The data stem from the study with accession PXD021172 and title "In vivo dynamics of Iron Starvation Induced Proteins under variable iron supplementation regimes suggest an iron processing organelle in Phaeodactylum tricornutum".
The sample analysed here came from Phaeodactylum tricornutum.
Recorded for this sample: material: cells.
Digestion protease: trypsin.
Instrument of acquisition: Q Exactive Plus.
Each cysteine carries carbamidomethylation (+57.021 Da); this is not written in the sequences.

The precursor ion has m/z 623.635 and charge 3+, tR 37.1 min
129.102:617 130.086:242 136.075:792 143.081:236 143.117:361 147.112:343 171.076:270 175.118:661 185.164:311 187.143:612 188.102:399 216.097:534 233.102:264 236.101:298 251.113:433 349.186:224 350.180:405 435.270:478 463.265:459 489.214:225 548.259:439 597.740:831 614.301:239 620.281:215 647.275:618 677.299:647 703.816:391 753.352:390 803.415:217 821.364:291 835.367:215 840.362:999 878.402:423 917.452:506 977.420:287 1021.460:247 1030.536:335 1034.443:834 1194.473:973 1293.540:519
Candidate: IPH(ox)VIVCGHYECGGVR
Assignment confidence: 60%
Next best: IP(ox)HVIVCGHYECGGVR [15%]
Too few site-determining ions to place the modification firmly.
Measured neutral mass: 1867.883 Da
Identified fragments (top candidate): imm Y = 136.075; y1 = 175.118; internal PH(ox) = 251.113; internal PH(ox)V = 350.180; a4 = 435.270; b4 = 463.265; y8 2+ = 489.214; y5 = 548.259; y10 2+ = 597.740; y11 2+ = 647.275; y6 = 677.299; y12 2+ = 703.816; y13 2+ = 753.352; y14-NH3 2+ = 821.364; y7 = 840.362; y15 2+ = 878.402; y8 = 977.420; y9 = 1034.443; y10 = 1194.473; y11 = 1293.540